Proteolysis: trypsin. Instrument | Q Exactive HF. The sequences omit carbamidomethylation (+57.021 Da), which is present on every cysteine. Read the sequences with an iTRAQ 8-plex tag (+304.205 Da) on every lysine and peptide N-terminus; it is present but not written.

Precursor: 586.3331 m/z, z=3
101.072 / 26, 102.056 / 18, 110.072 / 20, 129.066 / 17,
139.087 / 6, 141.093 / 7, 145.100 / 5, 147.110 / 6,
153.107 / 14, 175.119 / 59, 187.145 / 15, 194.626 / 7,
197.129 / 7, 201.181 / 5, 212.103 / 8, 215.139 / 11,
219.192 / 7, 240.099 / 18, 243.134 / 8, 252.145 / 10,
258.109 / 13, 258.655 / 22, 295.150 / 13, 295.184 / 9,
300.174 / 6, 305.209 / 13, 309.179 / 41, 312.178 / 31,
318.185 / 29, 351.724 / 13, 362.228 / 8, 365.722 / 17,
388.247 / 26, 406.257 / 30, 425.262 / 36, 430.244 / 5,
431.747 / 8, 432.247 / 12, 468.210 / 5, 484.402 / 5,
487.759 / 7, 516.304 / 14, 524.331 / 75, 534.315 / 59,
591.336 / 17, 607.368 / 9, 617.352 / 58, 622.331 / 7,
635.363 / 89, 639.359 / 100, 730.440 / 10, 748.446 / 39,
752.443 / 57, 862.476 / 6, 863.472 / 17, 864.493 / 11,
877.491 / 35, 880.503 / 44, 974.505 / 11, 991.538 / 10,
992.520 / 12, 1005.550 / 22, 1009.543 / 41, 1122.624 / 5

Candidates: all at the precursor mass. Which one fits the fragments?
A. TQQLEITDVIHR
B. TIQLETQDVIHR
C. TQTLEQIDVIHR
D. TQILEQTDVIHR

Selected: C, TQTLEQIDVIHR. Count of matched b and y ions: 7 for A, 6 for B, 15 for C and 7 for D.

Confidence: secure, 99%
Annotated peaks: 639.359 (y5), 635.363 (b3), 524.331 (y4), 534.315 (b2), 175.119 (y1), 617.352 (b3-H2O), 752.443 (y6), 880.503 (y7), 1009.543 (y8), 748.446 (b4), 425.262 (y3), 877.491 (b5), 312.178 (y2), 406.257 (b1), 101.072 (imm(Q)), 1005.550 (b6), 110.072 (imm(H)), 102.056 (imm(E)), 240.099 (int(EQ-H2O)), 863.472 (y7-NH3), 187.145 (int(TL-CO)), 516.304 (b2-H2O), 295.150 (y2-NH3), 258.109 (int(EQ)), 432.247 (y7-NH3^2), 992.520 (y8-NH3), 215.139 (int(TL)), 730.440 (b4-H2O), 991.538 (y8-H2O), 607.368 (a3), 243.134 (int(LE)), 431.747 (y7-H2O^2), 622.331 (y5-NH3), 197.129 (int(TL-H2O)), 862.476 (y7-H2O), 1122.624 (y9)